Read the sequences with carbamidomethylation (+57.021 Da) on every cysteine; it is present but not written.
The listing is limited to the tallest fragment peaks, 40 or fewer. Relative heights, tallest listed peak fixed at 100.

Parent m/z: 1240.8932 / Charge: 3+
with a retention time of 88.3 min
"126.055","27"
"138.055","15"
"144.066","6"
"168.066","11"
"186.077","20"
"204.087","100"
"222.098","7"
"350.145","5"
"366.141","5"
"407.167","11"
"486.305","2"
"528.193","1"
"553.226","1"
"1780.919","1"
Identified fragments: -
Possible sequences: none found
Measured neutral mass: 3719.658 Da

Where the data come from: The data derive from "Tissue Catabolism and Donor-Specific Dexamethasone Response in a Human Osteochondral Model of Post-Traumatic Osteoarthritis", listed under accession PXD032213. Species of origin: Homo sapiens. The sample: material: articular cartilage; clinical group: normal (Collins grade 0-1); treatment: no treatment; time: 21 days culture; medium: low-glucose phenol red-free DMEM. Proteins were proteolysed with trypsin. Fragmentation was carried out by HCD, with Q Exactive HF-X as the instrument.